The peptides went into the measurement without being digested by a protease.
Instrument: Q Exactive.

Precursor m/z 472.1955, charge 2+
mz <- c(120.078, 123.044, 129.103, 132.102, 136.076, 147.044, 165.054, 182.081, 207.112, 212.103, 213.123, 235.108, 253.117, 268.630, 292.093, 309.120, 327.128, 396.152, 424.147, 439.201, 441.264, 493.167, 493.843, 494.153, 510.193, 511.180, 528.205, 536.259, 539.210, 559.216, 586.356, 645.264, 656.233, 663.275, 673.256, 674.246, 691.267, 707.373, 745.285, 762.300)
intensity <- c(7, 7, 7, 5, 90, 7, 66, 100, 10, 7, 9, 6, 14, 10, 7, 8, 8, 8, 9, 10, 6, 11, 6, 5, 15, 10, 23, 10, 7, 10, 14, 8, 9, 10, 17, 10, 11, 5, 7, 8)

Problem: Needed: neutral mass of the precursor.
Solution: It is 942.376 Da, since (m/z − 1.00728) × 2 gives that value.

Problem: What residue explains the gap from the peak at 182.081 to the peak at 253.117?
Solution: For a gap of 71.036, the match is alanine (A), with residue mass 71.037.

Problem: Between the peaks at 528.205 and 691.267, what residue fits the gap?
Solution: The residue mass of tyrosine (Y) is 163.063, which matches the gap of 163.062.

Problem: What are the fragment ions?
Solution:
* 182.08 = y1
* 253.12 = y2
* 212.10 = b2
* 327.13 = b3
* 528.21 = b6
* 691.27 = b7
* 762.30 = b8
* 235.11 = y2-18
* 309.12 = b3-18
* 424.15 = b5-17
* 510.19 = b6-18
* 511.18 = b6-17
* 673.26 = b7-18
* 674.25 = b7-17
* 663.28 = a7
* 136.08 = Y immonium

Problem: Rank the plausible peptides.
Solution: NPDGGSYAY
Chance of being right: 99%
Could also be: none

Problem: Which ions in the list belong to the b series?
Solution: b2, b3, b6, b7 and b8.

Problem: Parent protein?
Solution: 2'-5'-oligoadenylate synthase-like protein (OASL, Q15646), residues 440 to 448.

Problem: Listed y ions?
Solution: y1 and y2.